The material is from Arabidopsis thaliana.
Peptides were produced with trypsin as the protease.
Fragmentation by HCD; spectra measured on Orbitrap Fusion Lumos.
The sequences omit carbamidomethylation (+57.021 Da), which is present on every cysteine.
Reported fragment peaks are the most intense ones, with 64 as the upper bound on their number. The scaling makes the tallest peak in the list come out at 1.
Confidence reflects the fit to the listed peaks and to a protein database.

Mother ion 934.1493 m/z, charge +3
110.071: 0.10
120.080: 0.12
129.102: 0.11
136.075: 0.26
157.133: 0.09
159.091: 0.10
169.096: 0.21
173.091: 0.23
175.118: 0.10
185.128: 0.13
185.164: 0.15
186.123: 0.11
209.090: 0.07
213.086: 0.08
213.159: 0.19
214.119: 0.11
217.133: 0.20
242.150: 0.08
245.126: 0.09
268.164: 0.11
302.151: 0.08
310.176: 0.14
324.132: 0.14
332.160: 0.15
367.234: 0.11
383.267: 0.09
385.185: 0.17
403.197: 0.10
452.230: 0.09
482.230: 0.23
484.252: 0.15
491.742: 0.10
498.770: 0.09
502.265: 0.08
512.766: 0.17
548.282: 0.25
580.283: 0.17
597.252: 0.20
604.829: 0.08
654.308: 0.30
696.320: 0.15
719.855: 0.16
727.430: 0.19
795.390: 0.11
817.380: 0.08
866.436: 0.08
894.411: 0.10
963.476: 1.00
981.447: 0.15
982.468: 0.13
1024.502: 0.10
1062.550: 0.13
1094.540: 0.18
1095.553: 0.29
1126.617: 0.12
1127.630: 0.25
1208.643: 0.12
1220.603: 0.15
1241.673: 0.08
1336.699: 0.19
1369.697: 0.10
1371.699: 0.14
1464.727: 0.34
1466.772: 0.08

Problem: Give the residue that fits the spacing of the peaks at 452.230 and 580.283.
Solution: Here the gap is 128.053, a match for glutamine (Q) with its residue mass of 128.059.

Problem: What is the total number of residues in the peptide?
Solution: 26 amino acid residues.

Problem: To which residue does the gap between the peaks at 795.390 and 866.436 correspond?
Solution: With a residue mass of 71.037, alanine (A) matches the gap of 71.046.

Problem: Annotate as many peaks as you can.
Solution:
110.071	Imm-H
120.080	Imm-F
129.102	y1-H2O
136.075	Imm-Y
157.133	LA-CO internal
169.096	PA internal
185.128	LA internal
217.133	PF-CO internal
242.150	LQ internal
245.126	PF internal
268.164	VPA internal
302.151	PFG internal
310.176	y2
324.132	b3
332.160	PAY internal
367.234	VPAV internal
403.197	PFGT internal
452.230	b4
482.230	y4
502.265	PFGTV internal
512.766	b9++
548.282	b10++
580.283	b5
597.252	y5
604.829	b11++
696.320	y6
795.390	y7
866.436	y8
894.411	b8-NH3
963.476	y9
1062.550	y10
1095.553	b10
1208.643	b11
1220.603	y12
1336.699	b12
1464.727	y14

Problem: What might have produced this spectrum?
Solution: {"GEHKQPAYLALQPFGTVPAVVDGDYK": "almost certain"}

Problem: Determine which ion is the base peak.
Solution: m/z 963.476 = y9; the last 9 residues (PAVVDGDYK), charge 1+.

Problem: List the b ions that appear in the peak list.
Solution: b3, b4, b5, b9, b10, b11 and b12.

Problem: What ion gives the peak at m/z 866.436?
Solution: What appears at m/z 866.436 is y8, namely the last 8 residues (AVVDGDYK), charge 1+.